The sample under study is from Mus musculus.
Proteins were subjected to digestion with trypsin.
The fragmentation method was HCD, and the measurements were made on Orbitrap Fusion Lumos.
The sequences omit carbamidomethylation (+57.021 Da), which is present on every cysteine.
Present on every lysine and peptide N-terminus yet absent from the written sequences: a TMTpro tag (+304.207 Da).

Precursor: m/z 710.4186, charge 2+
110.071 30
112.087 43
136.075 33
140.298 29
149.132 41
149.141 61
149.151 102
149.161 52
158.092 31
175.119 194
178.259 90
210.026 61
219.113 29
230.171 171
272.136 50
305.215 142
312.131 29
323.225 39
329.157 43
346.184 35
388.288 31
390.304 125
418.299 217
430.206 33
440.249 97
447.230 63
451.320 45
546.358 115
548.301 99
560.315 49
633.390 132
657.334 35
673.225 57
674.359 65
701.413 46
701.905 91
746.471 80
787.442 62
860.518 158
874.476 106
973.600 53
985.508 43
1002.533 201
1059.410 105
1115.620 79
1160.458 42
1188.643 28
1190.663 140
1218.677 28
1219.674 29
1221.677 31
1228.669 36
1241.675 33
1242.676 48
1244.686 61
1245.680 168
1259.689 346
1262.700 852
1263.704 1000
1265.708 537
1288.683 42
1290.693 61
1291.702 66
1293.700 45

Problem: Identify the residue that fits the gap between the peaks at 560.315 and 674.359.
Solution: The match is asparagine (N): gap 114.044, residue mass 114.043.

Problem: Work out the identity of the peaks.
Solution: y1 (175.12); y3 (346.18); y4 (447.23); y5 (560.32); y6 (674.36); y7 (787.44); y8 (874.48); y9 (1002.53); b1 (418.30); b2 (546.36); b3 (633.39); b4 (746.47); b5 (860.52); b6 (973.60); y1-17 (158.09); y2-17 (272.14); y3-17 (329.16); y4-17 (430.21); y6-17 (657.33); y9-17 (985.51); a1 (390.30); prec-18^2 (701.41); prec-17^2 (701.91); R-17 immonium (112.09); tag ion (305.22)

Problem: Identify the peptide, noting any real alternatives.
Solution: LQSLNLTGNR
Probability correct: 99%

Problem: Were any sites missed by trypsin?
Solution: Count: 0.